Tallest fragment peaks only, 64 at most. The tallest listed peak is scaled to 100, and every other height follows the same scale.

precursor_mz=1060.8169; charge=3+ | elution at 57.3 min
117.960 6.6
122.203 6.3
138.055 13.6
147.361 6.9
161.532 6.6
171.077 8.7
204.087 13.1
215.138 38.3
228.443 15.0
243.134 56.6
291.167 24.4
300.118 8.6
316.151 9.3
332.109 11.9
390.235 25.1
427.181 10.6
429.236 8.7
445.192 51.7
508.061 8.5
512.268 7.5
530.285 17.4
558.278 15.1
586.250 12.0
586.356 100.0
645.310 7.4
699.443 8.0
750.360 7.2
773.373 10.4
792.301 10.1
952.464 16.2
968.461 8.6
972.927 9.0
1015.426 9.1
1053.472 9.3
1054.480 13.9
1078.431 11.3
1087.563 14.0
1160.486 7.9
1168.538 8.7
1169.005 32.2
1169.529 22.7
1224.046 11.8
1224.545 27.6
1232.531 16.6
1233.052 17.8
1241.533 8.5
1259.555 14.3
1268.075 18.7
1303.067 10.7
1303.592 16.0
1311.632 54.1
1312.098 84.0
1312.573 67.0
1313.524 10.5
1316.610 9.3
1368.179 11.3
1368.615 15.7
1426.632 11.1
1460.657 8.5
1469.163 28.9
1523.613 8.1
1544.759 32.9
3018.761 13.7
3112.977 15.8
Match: LESDISAQTEYC[Carbamidomethyl]HTPC[Carbamidomethyl]TVNC[Carbamidomethyl]NIPVVSGK selected as M+1
Est. probability: 0.55
Competing matches: LESDISAQ[Deamidated]TEYC[Carbamidomethyl]HTPC[Carbamidomethyl]TVNC[Carbamidomethyl]NIPVVSGK [0.30]
Either deamidation, or the instrument picked a heavier isotope.
Source protein: Fibrinogen beta chain (Fgb, P14480)
Taxon: Rattus norvegicus
Measured neutral mass: 3179.429 Da (M+1 peak)
Ions assigned (best match):
117.960 6.6 ?
122.203 6.3 ?
138.055 13.6 ?
147.361 6.9 ?
161.532 6.6 ?
171.077 8.7 ?
204.087 13.1 ?
215.138 38.3 a2
228.443 15.0 ?
243.134 56.6 b2
291.167 24.4 y3
300.118 8.6 ?
316.151 9.3 internal-SDI
332.109 11.9 internal-ESD
390.235 25.1 y4
427.181 10.6 b4-H2O
429.236 8.7 ?
445.192 51.7 b4
508.061 8.5 ?
512.268 7.5 ?
530.285 17.4 a5
558.278 15.1 b5
586.250 12.0 ?
586.356 100.0 y6
645.310 7.4 b6
699.443 8.0 y7
750.360 7.2 ?
773.373 10.4 ?
792.301 10.1 ?
952.464 16.2 ?
968.461 8.6 ?
972.927 9.0 ?
1015.426 9.1 ?
1053.472 9.3 ?
1054.480 13.9 precursor-H2O^3
1078.431 11.3 ?
1087.563 14.0 y10
1160.486 7.9 ?
1168.538 8.7 y20^2
1169.005 32.2 ?
1169.529 22.7 ?
1224.046 11.8 y21-NH3^2
1224.545 27.6 y21-NH3^2 isotope
1232.531 16.6 ?
1233.052 17.8 ?
1241.533 8.5 ?
1259.555 14.3 y22-NH3^2
1268.075 18.7 y22^2
1303.067 10.7 y23-NH3^2
1303.592 16.0 ?
1311.632 54.1 ?
1312.098 84.0 ?
1312.573 67.0 ?
1313.524 10.5 ?
1316.610 9.3 ?
1368.179 11.3 ?
1368.615 15.7 ?
1426.632 11.1 ?
1460.657 8.5 y26-NH3^2
1469.163 28.9 y26^2
1523.613 8.1 ?
1544.759 32.9 y14
3018.761 13.7 ?
3112.977 15.8 ?

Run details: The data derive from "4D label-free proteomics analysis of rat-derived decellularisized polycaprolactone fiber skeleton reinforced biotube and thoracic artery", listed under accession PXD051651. The material is from Rattus norvegicus. The sample: material: decellularized polycaprolactone fiber reinforced biotube. The enzyme used for digestion was trypsin. The instrument in this experiment was Orbitrap Fusion; ions were fragmented by HCD.